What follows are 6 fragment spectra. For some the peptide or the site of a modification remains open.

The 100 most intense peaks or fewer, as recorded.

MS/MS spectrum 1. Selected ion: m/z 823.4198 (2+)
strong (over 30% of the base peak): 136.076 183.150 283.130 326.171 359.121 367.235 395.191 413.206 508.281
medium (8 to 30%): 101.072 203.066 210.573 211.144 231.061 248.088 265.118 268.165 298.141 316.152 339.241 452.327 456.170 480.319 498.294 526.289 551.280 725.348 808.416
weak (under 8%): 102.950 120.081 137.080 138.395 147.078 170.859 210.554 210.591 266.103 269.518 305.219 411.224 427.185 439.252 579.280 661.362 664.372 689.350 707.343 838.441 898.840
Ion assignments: y2 = 283.130, y7 = 808.416, b2 = 231.061, b3 = 359.121, b4 = 456.170, b7 = 725.348, b8 = 838.441, y2-H2O = 265.118, b7-H2O = 707.343, a2 = 203.066, PIG internal = 268.165, IDS-H2O internal = 298.141, IDS internal = 316.152, PID internal = 326.171, PIGV internal = 367.235, PIDS internal = 413.206, PIGVI internal = 480.319, PIDSI internal = 526.289, PIDSIY internal = 689.350, imm(Q) = 101.072, imm(Y) = 136.076, imm(Y) iso1 = 137.080
Candidate peptides:
  DDQPIGVIPIDSIYT (0.90)
PTMs: none
Mass error: +0.2 ppm
Protein's organism: Bacillus subtilis
Precursor neutral mass: 1644.825 Da

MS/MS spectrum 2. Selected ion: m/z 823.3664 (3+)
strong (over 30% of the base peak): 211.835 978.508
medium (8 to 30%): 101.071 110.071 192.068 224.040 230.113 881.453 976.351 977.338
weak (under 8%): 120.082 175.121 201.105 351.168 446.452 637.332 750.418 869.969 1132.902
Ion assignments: no ion series assigned
Candidate peptides: unknown
Precursor neutral mass: 2467.077 Da

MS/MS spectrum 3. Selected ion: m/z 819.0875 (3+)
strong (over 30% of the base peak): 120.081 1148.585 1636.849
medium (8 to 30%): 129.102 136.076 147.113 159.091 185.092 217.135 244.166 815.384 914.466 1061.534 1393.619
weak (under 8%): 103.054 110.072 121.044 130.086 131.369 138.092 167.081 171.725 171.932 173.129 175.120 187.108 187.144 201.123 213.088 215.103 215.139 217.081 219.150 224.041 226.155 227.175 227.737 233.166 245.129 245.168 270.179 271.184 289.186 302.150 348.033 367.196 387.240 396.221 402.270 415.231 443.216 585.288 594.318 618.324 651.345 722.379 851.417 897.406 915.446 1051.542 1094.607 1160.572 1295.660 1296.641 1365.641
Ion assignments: y1 = 147.113, y3 = 367.196, y5 = 594.318, y6 = 651.345, y7 = 722.379, y8 = 851.417, y10 = 1051.542, y11 = 1148.585, y12 = 1295.660, b2 = 217.081, b8 = 815.384, b9 = 914.466, b10 = 1061.534, b11 = 1160.572, y1-H2O = 129.102, y1-NH3 = 130.086, PS-H2O internal = 167.081, SL-CO internal = 173.129, PS internal = 185.092, SL internal = 201.123, FP internal = 245.129, imm(F) = 120.081, imm(Y) = 136.076
Candidate peptides:
  SEIKGDANVFVFPSLEAGNIGYK (0.99)
PTMs: none
Mass error: -1.0 ppm
Protein's organism: Bacillus subtilis
Precursor neutral mass: 2454.241 Da

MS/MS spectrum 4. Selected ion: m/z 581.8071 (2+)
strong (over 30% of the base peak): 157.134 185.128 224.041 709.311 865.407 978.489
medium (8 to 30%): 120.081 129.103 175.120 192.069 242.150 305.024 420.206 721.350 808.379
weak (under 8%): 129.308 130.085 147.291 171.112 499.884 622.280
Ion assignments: y1 = 175.120, y3 = 420.206, y5 = 622.280, y6 = 709.311, y7 = 808.379, y8 = 865.407, y9 = 978.489, b2 = 185.128, a2 = 157.134, LG internal = 171.112
Candidate peptides:
  AILGVSMAC[+71.0371]AR (0.90)
Protein's organism: Bacillus subtilis
Precursor neutral mass: 1161.600 Da

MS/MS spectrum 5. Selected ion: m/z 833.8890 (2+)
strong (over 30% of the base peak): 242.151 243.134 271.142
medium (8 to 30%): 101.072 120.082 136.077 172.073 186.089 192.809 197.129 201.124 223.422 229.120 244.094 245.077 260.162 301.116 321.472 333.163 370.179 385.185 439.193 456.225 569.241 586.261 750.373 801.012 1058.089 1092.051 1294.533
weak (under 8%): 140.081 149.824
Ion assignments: y2 = 260.162, b2 = 172.073, b3 = 271.142, b4 = 385.185, b5 = 456.225, b12 = 1294.533, y2-H2O = 242.151, y2-NH3 = 243.134, b5-NH3 = 439.193, b6-NH3 = 586.261, NAD internal = 301.116, imm(Q) = 101.072, imm(F) = 120.082
Candidate peptides:
  NGVNAFFDENADLQL (0.90)
PTMs: none
Mass error: -0.0 ppm
Protein's organism: Bacillus subtilis
Precursor neutral mass: 1665.763 Da

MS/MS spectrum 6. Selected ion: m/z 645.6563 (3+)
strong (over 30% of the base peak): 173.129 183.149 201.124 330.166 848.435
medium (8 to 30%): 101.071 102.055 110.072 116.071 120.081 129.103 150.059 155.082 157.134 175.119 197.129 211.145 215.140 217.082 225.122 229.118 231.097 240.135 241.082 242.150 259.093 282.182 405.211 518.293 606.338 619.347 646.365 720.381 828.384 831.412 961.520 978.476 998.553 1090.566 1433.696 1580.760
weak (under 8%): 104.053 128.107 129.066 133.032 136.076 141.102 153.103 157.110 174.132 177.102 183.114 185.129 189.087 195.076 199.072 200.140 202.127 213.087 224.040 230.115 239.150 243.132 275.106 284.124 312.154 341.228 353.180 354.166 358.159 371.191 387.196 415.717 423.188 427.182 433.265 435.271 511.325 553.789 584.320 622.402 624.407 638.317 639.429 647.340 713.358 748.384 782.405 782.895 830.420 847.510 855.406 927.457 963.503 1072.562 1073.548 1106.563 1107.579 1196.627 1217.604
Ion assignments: y1 = 175.119, y3 = 405.211, y4 = 518.293, y5 = 619.347, y6 = 748.384, y8 = 978.476, y9 = 1106.563, y9++ = 553.789, y13++ = 782.405, b2 = 259.093, y1-H2O = 157.110, y3-H2O = 387.196, y10-NH3 = 1217.604, y14-NH3++ = 830.420, b2-H2O = 241.082, b3-H2O = 354.166, a1 = 102.055, a2 = 231.097, imm(Q) = 101.071
Candidate peptides:
  EEISELQKETETLSE(me)R (0.90)
PTMs: methylation on E15
Mass error: -0.5 ppm
Protein's organism: Bacillus subtilis
Precursor neutral mass: 1933.947 Da

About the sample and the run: The analysed material came from Bacillus subtilis subsp. subtilis str. 168. Protein cleavage by trypsin. Mass spectrometer: Q Exactive.